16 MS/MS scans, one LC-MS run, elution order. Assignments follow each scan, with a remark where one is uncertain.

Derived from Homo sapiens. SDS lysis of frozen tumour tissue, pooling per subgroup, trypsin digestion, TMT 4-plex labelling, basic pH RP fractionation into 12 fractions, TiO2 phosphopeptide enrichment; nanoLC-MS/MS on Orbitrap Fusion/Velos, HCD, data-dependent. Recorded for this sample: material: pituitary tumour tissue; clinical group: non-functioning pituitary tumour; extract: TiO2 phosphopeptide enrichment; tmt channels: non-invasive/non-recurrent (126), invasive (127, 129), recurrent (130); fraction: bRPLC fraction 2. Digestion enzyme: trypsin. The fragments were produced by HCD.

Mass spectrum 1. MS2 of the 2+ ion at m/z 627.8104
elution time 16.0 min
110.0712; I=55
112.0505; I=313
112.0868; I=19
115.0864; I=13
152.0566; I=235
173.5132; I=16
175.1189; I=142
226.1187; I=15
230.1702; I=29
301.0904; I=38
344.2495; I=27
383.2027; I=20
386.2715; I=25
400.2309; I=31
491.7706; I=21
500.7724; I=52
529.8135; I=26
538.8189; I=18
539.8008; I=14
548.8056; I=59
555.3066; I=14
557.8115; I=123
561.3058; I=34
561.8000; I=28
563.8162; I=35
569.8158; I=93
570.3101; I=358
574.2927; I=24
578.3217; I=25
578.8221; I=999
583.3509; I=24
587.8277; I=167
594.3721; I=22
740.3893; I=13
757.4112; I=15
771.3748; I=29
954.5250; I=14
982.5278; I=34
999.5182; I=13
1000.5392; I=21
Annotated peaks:
112.09,immonium R-NH3
175.12,y1
226.12,internal PQ
230.17,intact tag
383.20,y3-NH3
386.27,b1
400.23,y3
491.77,b8-H3PO4++
574.29,y5
578.82,p-H3PO4++
583.35,b4-H3PO4
757.41,b6-H3PO4
771.37,y8-H3PO4
982.53,b8-H3PO4
Match: (+229.16)-RGAS(+79.97)SSPQR (strong, 90%); or (+229.16)-RGASSS(+79.97)PQR (very weak, 5%)
Molecular formula: C44[13C]4H85N17[15N]O19P
Protein match: Serine/arginine repetitive matrix protein 1 (SRRM1, Q8IYB3)
Protein positions: 702-710
Precursor neutral mass: 1253.606 Da
Residues whose order the peaks leave open: G2-S4, P7-Q8

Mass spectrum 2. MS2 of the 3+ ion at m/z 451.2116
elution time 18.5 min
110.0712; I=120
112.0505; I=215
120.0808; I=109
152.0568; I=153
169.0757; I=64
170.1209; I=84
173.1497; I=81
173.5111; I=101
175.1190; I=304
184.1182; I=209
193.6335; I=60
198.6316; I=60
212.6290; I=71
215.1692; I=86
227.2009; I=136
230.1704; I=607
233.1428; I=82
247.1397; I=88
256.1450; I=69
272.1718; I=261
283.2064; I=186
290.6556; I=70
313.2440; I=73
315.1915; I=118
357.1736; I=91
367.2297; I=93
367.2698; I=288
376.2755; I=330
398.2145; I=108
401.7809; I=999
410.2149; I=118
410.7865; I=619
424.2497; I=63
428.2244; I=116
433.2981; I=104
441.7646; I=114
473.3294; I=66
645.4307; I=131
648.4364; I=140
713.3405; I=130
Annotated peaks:
110.07,immonium H
175.12,y1
184.12,b1++
212.63,b2++
230.17,intact tag
247.14,b3-H2O++
256.15,b3++
272.17,y2
290.66,b4-H2O++
357.17,b5++
367.23,b1
424.25,b2
428.22,y4-H3PO4
713.34,b5
Match: (+229.16)-HGSSDISS(+79.97)PR (moderate, 75%); or (+229.16)-HGSSDIS(+79.97)SPR (very weak, 25%)
Protein match: BUD13 homolog (BUD13, Q9BRD0)
Protein positions: 233-242
Precursor neutral mass: 1350.613 Da

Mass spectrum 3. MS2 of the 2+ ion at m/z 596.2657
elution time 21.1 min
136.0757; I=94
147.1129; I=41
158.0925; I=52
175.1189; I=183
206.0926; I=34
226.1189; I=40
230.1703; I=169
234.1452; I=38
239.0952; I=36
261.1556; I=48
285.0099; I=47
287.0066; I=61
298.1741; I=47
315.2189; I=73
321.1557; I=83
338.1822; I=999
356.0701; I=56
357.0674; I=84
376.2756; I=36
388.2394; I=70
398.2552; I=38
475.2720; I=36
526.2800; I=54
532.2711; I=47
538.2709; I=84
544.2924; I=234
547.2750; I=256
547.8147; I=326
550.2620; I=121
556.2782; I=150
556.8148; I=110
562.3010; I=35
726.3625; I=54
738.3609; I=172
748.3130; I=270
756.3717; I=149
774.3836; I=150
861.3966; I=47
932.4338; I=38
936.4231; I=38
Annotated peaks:
136.08,immonium Y
158.09,y1-NH3
175.12,y1
230.17,intact tag
321.16,y2-NH3
338.18,y2
388.24,b2
475.27,b3
544.29,b4-H3PO4
547.28,p-H3PO4++
550.26,y4
756.37,b6-H3PO4
Match: (+229.16)-GTSS(+79.97)PDYR (very strong, 98%)
Molecular formula: C44[13C]4H76N12[15N]O20P
Protein match: TBC1 domain family member 9B (TBC1D9B, Q66K14)
Protein positions: 992-999
Precursor neutral mass: 1190.517 Da
Residues whose order the peaks leave open: G1-T2, P5-D6

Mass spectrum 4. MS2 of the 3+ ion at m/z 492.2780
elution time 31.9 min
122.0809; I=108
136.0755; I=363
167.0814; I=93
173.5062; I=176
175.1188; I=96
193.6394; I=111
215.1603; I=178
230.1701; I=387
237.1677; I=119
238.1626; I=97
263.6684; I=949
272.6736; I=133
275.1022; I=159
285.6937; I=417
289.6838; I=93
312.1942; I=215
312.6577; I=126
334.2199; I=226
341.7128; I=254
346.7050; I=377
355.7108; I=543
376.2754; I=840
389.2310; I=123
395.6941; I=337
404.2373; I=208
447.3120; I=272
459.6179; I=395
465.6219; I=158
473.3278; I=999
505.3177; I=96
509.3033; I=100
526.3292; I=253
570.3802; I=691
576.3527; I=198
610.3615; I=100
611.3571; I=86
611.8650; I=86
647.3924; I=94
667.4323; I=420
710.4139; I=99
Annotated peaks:
193.64,b1++
230.17,intact tag
237.17,y2++
263.67,b3-H3PO4++
285.69,y3++
312.19,b4-H3PO4++
312.66,b3++
334.22,y4++
355.71,b5-H3PO4++
376.28,y1
395.69,b5-H2O++
404.24,b6-H3PO4++
459.62,p-H3PO4+++
473.33,y2
526.33,b3-H3PO4
570.38,y3
667.43,y4
710.41,b5-H3PO4
Match: (+229.16)-RAS(+79.97)PSPPPK(+229.16) (very strong, 99%)
Molecular formula: C57[13C]8H110N15[15N]2O19P
Protein match: Serine/arginine repetitive matrix protein 1 (SRRM1, Q8IYB3)
Protein positions: 624-632
Precursor neutral mass: 1473.812 Da
Residues whose order the peaks leave open: A2-S3, P4-S5

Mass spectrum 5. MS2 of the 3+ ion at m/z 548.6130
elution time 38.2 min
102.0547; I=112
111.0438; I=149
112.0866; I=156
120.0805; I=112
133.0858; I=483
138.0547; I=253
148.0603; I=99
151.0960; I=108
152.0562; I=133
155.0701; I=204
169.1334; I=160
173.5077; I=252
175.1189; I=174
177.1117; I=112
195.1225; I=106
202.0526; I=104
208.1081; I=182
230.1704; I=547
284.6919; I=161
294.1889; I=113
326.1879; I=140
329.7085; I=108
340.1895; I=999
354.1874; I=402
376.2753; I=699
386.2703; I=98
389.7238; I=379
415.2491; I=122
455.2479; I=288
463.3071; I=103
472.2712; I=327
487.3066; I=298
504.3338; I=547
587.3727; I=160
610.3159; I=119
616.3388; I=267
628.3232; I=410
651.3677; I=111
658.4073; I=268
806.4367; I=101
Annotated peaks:
230.17,intact tag
294.19,y3-CH4SO++
326.19,y3++
376.28,y1
415.25,b2
455.25,b3-NH3
472.27,b3
487.31,y2-NH3
504.33,y2
587.37,y3-CH4SO
628.32,b5-H3PO4
651.37,y3
658.41,y4-CH4SO
Match: (+229.16)-GQGSS(+79.97)PVAM(+15.99)QK(+229.16) (moderate, 80%); or (+229.16)-GQGS(+79.97)SPVAM(+15.99)QK(+229.16) (very weak, 20%)
Protein match: Vinculin (VCL, P18206)
Protein positions: 342-352
Precursor neutral mass: 1642.817 Da

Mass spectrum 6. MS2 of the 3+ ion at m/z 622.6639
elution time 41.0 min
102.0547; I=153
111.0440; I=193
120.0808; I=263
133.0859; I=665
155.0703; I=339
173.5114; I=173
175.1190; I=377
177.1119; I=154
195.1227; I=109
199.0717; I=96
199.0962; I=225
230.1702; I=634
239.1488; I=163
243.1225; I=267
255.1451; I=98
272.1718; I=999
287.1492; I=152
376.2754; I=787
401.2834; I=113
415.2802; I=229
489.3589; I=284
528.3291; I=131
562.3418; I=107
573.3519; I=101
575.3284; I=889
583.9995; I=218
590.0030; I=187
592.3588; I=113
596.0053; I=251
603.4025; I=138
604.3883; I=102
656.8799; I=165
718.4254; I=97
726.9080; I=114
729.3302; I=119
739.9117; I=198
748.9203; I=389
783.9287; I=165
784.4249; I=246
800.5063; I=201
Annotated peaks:
102.05,immonium E
175.12,y1
230.17,intact tag
255.15,y2-NH3
272.17,y2
415.28,b3++
528.33,b5++
590.00,p-H3PO4+++
592.36,b6++
656.88,b7++
748.92,b9-H3PO4++
Match: (+229.16)-ELK(+229.16)PEQETT(+79.97)PR (strong, 90%); or (+229.16)-ELK(+229.16)PEQET(+79.97)TPR (very weak, 10%)
Molecular formula: C72[13C]8H135N18[15N]2O28P
Protein match: Band 4.1-like protein 1 (EPB41L1, Q9H4G0)
Protein positions: 481-491
Precursor neutral mass: 1864.970 Da
Residues whose order the peaks leave open: E1-K3, P4-E5, T8-T9

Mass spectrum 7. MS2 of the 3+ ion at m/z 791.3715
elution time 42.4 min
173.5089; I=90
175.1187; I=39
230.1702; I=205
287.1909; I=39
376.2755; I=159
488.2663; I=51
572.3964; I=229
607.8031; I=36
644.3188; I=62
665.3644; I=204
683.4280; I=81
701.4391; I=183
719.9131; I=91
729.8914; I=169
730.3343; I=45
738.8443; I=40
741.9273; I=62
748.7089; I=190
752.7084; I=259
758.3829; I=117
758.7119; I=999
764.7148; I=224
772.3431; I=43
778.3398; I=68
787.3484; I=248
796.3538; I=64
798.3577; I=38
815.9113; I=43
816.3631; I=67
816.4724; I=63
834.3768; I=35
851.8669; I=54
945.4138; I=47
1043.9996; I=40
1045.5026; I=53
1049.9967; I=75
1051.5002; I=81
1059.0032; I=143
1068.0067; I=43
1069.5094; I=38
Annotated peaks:
230.17,intact tag
287.19,b1
376.28,y1
488.27,b4
572.40,y3
607.80,b11-H3PO4++
644.32,b6-H3PO4
665.36,y9++
683.43,y4-H2O
701.44,y4
729.89,y10++
758.71,p-H3PO4+++
787.35,b14-H3PO4++
815.91,y12++
816.36,b8-H3PO4
816.47,y5
851.87,b15-H3PO4++
945.41,b9-H3PO4
Match: (+229.16)-GSGGSS(+79.97)GDELREDDEPVK(+229.16) (weak, 60%); or (+229.16)-GSGGS(+79.97)SGDELREDDEPVK(+229.16) (very weak, 35%)
Protein match: Hepatoma-derived growth factor-related protein 2 (HDGFL2, Q7Z4V5)
Protein positions: 365-382
Precursor neutral mass: 2371.093 Da

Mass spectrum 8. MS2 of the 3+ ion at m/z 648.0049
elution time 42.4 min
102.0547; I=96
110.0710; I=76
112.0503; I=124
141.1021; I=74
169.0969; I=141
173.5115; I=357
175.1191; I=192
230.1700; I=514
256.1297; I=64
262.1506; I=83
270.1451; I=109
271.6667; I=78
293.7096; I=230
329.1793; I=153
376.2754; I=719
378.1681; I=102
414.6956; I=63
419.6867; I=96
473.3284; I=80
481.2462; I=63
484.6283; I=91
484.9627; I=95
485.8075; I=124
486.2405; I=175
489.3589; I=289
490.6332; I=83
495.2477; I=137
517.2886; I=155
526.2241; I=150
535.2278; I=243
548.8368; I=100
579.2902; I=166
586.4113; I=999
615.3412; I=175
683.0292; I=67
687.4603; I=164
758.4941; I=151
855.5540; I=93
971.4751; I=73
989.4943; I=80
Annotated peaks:
141.10,internal PA-CO
169.10,internal PA
230.17,intact tag
256.13,internal SPA
270.15,internal PAT
271.67,b3-H3PO4++
293.71,y3++
329.18,b4-H3PO4++
376.28,y1
378.17,b4++
419.69,b5-H2O++
489.36,y2
495.25,b8-H3PO4++
535.23,b8-H2O++
579.29,b10-H3PO4++
586.41,y3
615.34,p-H3PO4+++
687.46,y4
758.49,y5
855.55,y6
Match: (+229.16)-RSS(+79.97)DTSGSPATPLK(+229.16) (weak, 60%); or (+229.16)-RS(+79.97)SDTSGSPATPLK(+229.16) (weak, 40%)
Protein match: Amyloid beta A4 precursor protein-binding family B member 1-interacting protein (APBB1IP, Q7Z5R6)
Protein positions: 524-537
Precursor neutral mass: 1940.993 Da

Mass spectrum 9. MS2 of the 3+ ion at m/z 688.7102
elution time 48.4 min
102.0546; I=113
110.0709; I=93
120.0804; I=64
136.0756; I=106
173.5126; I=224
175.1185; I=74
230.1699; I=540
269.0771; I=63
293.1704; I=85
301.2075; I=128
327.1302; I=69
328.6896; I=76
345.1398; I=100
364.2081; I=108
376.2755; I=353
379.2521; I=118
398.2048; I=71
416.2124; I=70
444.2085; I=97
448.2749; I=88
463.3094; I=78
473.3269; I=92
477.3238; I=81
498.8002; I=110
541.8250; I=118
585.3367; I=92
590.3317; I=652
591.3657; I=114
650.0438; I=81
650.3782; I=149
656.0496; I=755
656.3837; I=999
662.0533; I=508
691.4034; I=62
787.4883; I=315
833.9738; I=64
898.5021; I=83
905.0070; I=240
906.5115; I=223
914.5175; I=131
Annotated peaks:
110.07,immonium H
120.08,immonium F
230.17,intact tag
293.17,b3++
301.21,b1
328.69,b4++
364.21,b5++
376.28,y1
448.27,b2
477.32,y2
498.80,b7++
585.34,b3
590.33,b9-H3PO4++
591.37,y3
656.05,p-H3PO4+++
656.38,p-H3PO4+++ 13C
691.40,y11-H3PO4++
787.49,y5
Match: (+229.16)-AFHAALRNS(+79.97)PVNTK(+229.16) (very strong, 99%)
Molecular formula: C83[13C]8H149N24[15N]2O26P
Protein match: Actin-related protein 2/3 complex subunit 5-like protein (ARPC5L, Q9BPX5)
Protein positions: 56-69
Precursor neutral mass: 2063.109 Da
Residues whose order the peaks leave open: L6-R7, N8-S9, P10-V11

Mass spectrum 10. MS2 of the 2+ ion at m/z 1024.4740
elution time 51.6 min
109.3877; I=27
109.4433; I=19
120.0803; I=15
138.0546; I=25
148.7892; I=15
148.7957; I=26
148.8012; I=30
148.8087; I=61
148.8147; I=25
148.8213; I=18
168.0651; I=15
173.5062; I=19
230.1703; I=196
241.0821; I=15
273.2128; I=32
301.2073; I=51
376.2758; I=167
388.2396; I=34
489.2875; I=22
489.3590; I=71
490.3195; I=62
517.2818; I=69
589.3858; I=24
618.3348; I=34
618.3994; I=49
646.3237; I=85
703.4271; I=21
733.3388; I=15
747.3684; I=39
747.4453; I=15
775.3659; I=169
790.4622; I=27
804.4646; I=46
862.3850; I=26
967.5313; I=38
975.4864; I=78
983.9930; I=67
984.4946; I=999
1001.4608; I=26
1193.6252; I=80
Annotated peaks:
230.17,intact tag
273.21,a1
301.21,b1
376.28,y1
388.24,b2
489.29,a3
489.36,y2
517.28,b3
618.40,y3
646.32,b4
747.37,a5
747.45,y4
775.37,b5
804.46,y5
975.49,p-H3PO4++
1001.46,b7
Match: (+229.16)-ASEEEPEY(+79.97)GEEIK(+229.16) (very strong, 99%)
Molecular formula: C80[13C]8H137N16[15N]2O35P
Protein match: Secretogranin-1 (CHGB, P05060)
Protein positions: 334-346
Precursor neutral mass: 2046.933 Da
Residues whose order the peaks leave open: P6-E7

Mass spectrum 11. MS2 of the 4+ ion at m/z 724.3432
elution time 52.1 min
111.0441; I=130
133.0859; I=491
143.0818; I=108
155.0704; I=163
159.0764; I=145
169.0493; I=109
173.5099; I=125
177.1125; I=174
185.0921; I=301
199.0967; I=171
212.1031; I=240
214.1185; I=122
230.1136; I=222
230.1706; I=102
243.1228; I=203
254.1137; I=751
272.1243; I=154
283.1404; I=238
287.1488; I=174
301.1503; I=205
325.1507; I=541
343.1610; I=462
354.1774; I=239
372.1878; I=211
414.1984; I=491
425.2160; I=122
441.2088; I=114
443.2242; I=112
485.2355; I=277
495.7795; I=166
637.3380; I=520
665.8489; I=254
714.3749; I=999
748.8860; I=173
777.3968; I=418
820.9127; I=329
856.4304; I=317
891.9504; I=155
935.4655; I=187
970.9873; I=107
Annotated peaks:
143.08,internal AA
159.08,internal AS
185.09,b2
212.10,internal GPG
214.12,internal AAA
230.11,internal ASA
230.17,intact tag
254.11,b3-H2O
272.12,b3
301.15,internal ASAA
325.15,b4-H2O
343.16,b4
414.20,b5
485.24,b6
495.78,y8++
637.34,y11++
665.85,y12++
714.37,y13++
748.89,y14-H3PO4++
777.40,y15-H3PO4++
820.91,y16-H3PO4++
891.95,y18-H3PO4++
935.47,y19-H3PO4++
970.99,y20-H3PO4++
Match: (+42.01)-AASAAAASAAAASAASGS(+79.97)PGPGEGSAGGEK(+229.16)R (very strong, 99%)
Molecular formula: C111[13C]4H190N36[15N]O48P
Protein match: Transcription intermediary factor 1-beta (TRIM28, Q13263)
Protein positions: 2-32
Precursor neutral mass: 2893.344 Da
Residues whose order the peaks leave open: A1-A2, A7-S18, P21-E23, G24-R31

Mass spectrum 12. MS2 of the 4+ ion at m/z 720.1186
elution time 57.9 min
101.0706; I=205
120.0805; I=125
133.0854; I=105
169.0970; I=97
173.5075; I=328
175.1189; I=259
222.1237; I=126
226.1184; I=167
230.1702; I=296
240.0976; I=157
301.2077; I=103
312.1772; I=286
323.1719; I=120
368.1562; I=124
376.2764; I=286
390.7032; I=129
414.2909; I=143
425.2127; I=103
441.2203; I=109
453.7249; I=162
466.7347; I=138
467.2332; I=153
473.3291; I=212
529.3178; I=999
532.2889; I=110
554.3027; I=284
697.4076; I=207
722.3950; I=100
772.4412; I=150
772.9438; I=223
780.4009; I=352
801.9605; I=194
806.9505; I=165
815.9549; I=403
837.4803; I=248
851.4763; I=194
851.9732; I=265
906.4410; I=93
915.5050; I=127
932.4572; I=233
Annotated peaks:
101.07,immonium Q
169.10,internal PA
175.12,y1
226.12,internal PAG
230.17,intact tag
301.21,b1
312.18,y2
390.70,y6++
414.29,b2
425.21,y7-H3PO4++
441.22,y3
529.32,b3
554.30,y4
697.41,b5
772.44,b14++
772.94,b14++ 13C
780.40,y6
806.95,b15-H2O++
815.95,b15++
851.48,b16++
851.97,b16++ 13C
915.51,b17++
Match: (+229.16)-ALDPAPLARPSPAGSAQTS(+79.97)PELEHR (very strong, 98%)
Molecular formula: C118[13C]4H199N35[15N]O42P
Protein match: Transmembrane protein 266 (TMEM266, Q2M3C6)
Protein positions: 449-473
Precursor neutral mass: 2876.445 Da
Residues whose order the peaks leave open: P4-A5, P6-G14, T18-S19, P20-E21

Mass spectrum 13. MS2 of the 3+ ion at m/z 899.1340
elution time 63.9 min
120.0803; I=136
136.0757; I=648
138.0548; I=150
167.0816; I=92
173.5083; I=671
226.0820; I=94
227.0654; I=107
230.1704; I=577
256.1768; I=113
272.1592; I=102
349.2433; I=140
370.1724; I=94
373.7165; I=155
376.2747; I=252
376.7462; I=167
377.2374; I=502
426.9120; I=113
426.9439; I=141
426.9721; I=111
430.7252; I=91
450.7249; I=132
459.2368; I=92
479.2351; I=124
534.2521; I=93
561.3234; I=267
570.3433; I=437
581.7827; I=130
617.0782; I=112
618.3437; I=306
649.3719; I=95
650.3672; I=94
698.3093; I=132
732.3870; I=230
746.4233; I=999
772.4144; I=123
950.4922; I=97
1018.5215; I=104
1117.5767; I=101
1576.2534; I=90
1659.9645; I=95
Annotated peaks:
230.17,intact tag
272.16,internal IAS
373.72,y5++
376.27,y1
570.34,b4-H3PO4
649.37,y4
732.39,y13++
746.42,y5
1018.52,b8-H2O
1117.58,b9-H2O
Match: (+229.16)-TVGT(+79.97)PIASVPGSTNTGTVPGSEK(+229.16) (weak, 60%); or something unlisted (weak, 40%)
Precursor neutral mass: 2694.380 Da

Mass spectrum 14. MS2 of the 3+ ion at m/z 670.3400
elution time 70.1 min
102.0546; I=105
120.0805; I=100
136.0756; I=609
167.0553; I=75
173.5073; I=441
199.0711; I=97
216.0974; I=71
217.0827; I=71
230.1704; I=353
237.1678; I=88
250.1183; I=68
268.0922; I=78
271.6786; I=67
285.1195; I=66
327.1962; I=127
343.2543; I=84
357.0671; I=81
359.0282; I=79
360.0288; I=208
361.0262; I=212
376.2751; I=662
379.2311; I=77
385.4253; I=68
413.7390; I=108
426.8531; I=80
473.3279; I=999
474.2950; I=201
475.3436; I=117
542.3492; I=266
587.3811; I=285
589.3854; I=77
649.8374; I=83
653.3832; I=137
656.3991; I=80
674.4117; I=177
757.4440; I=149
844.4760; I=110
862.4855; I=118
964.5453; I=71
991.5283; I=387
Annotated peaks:
102.05,immonium E
136.08,immonium Y
199.07,internal SE-H2O
216.10,internal SQ
217.08,internal SE
230.17,intact tag
237.17,y2++
271.68,y3-H3PO4++
343.25,b1
376.28,y1
473.33,y2
474.30,b2
542.35,y3-H3PO4
587.38,b3
656.40,b4-H2O
674.41,b4
757.44,b5-H2O
844.48,b6-H2O
862.49,b6
991.53,b7
Match: (+229.16)-LMLSTSEYSQS(+79.97)PK(+229.16) (very strong, 99%)
Molecular formula: C79[13C]8H144N17[15N]2O30PS
Protein match: TP53-binding protein 1 (TP53BP1, Q12888)
Protein positions: 515-527
Precursor neutral mass: 2007.998 Da
Residues whose order the peaks leave open: T5-S6, Y8-S11

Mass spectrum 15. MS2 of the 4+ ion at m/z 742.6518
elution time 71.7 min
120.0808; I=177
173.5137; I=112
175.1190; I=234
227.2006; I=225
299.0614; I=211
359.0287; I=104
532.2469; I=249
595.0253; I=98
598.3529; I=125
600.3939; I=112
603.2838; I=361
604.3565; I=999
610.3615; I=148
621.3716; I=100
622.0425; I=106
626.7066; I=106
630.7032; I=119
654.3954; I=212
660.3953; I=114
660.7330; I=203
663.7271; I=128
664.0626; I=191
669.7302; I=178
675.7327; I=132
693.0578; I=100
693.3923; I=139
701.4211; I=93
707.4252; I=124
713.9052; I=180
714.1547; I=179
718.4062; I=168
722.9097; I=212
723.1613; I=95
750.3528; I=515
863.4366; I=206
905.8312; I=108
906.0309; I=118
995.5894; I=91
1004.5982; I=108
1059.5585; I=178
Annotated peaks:
120.08,immonium F
175.12,y1
532.25,y5
600.39,b4
603.28,y6
750.35,y7
863.44,y8
906.03,b13-H3PO4++
1059.56,y10
Match: (+229.16)-GVTIPYRPK(+229.16)PSSS(+79.97)PVIFAGGQDR (weak, 60%); or (+229.16)-GVTIPYRPK(+229.16)PS(+79.97)SSPVIFAGGQDR (very weak, 15%); or (+229.16)-GVTIPYRPK(+229.16)PSS(+79.97)SPVIFAGGQDR (very weak, 15%); or something unlisted (very weak, 10%)
Protein match: Poly(rC)-binding protein 2 (PCBP2, Q15366)
Protein positions: 177-199
Precursor neutral mass: 2966.578 Da

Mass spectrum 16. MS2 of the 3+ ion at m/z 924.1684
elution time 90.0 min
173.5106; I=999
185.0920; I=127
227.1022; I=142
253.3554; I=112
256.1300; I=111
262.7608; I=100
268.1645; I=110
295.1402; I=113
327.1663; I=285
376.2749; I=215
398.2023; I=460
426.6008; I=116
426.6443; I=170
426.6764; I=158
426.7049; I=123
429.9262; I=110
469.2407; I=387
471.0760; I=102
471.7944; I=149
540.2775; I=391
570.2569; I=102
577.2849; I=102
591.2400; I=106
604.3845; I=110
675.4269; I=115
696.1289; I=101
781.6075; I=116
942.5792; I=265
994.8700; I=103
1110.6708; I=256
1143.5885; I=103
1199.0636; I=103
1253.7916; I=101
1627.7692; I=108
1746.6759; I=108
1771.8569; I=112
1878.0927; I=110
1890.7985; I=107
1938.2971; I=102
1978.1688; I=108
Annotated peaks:
185.09,b2
227.10,internal PE
256.13,b3
268.16,internal PGL
327.17,b4
376.27,y1
398.20,b5
469.24,b6
471.79,y7++
540.28,b7
604.38,y3
675.43,y4
942.58,y7
1110.67,y9
Match: (+42.01)-AAAAAAAVGGQQPSQPELPAPGLALDK(+229.16) (strong, 90%)
Molecular formula: C119[13C]4H201N32[15N]O39
Protein match: E3 ubiquitin-protein ligase UBR3 (UBR3, Q6ZT12)
Protein positions: 2-28
Precursor neutral mass: 2769.483 Da
Residues whose order the peaks leave open: A1-A2, V8-L18, P19-A20, P21-L23, L25-D26